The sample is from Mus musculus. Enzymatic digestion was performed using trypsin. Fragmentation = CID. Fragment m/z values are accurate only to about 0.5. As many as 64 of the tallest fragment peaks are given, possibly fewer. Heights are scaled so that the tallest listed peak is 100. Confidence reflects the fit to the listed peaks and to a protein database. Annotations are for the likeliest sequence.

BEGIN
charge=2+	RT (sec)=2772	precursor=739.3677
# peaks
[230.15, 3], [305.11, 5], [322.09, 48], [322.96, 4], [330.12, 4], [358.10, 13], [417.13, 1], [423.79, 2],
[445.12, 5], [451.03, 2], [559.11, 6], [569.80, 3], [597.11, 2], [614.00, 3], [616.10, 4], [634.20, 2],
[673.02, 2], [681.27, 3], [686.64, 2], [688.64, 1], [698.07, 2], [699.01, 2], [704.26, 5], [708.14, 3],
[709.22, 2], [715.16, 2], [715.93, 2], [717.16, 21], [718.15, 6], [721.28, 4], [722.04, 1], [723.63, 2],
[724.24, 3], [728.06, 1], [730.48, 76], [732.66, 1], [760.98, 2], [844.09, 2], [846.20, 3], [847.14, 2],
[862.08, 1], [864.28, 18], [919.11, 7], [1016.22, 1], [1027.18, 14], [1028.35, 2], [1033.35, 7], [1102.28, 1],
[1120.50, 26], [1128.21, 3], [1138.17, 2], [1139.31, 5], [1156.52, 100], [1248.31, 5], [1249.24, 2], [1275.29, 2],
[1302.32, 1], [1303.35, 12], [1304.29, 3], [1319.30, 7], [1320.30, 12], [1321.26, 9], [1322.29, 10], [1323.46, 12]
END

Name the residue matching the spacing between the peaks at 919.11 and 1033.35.
A difference of 114.24 is observed; it matches asparagine (N), residue mass 114.04.

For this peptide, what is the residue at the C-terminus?
Arginine (R).

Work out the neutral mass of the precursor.
1476.721 Da; that is (m/z − 1.00728) times 2.

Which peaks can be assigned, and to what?
y2 +FR at 322.09, y4 +YE at 614.00, y7 +GTF at 919.11, y8 +N at 1033.35, y9 +S at 1120.50, b1 +[+229.1629]-Q at 358.10, b2 +S at 445.12, b3 +N at 559.11, b4 +G at 616.10, b5 +T at 717.16, b6 +F at 864.28, b7 +Y at 1027.18, b8 +E at 1156.52, b9 +F at 1303.35, y2-17 at 305.11, y4-17 at 597.11, b6-18 at 846.20, b8-17 at 1139.31, a1 at 330.12, precursor-18^2 at 730.48, b5 13C at 718.15, b7 13C at 1028.35, b9 13C at 1304.29

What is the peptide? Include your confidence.
[+229.1629]-QSNGTFYEFR
Certainty: confident, 99%
Other candidates: none close